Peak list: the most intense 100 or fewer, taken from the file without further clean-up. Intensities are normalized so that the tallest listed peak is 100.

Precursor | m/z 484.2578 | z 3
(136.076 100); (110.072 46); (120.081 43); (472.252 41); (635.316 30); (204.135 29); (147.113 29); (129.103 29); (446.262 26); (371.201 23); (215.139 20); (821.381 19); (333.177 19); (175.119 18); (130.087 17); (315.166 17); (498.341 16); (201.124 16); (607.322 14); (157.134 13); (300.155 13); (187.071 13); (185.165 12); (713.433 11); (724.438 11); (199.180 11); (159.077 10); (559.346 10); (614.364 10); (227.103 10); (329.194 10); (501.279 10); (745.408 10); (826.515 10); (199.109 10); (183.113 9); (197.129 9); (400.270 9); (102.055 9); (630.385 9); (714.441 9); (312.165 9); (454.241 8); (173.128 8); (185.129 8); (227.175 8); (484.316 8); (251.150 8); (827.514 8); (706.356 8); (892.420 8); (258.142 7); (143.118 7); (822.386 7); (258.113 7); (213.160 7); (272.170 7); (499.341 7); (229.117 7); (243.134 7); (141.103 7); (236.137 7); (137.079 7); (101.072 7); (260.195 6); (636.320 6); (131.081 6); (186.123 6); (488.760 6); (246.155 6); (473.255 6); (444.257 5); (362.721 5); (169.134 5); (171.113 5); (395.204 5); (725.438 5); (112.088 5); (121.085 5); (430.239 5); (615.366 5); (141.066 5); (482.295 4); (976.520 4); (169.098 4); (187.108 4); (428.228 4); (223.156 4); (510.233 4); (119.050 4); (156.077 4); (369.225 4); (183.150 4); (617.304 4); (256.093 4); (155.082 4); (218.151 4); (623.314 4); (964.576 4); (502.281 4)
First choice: RVDTYAN[Deamidated]ALLEGK
Certainty: 99%
Mods: deamidation on N7; Formula: C63H103N17O22; Intensity explained: 50%; Protein's organism: Caenorhabditis elegans; Order not fixed by the main ion series: R1-D3
What each peak is:
  136.076 imm Y
  120.081 b2-NH3²⁺
  472.252 b4
  635.316 b5
  204.135 y2
  147.113 y1
  129.103 y1-H2O
  446.262 y4
  371.201 b3
  821.381 b7
  333.177 y3
  130.087 y1-NH3
  315.166 y3-H2O
  607.322 a5
  300.155 N[Deamidated]AL internal
  559.346 y5
  745.408 y7
  102.055 imm E
  630.385 y6
  454.241 b4-H2O
  706.356 b6
  892.420 b8
  822.386 b7 M+1
  137.079 imm Y M+1
  636.320 b5 M+1
  186.123 y2-H2O
  473.255 b4 M+1
  444.257 a4
  112.088 imm R-NH3
  187.108 y2-NH3
  617.304 b5-H2O

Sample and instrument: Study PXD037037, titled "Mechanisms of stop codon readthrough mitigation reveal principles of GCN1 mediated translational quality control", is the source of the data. Species listed for the study: Caenorhabditis elegans and Homo sapiens. Proteins were subjected to digestion with trypsin. Note that the data were acquired on Q Exactive HF with HCD fragmentation.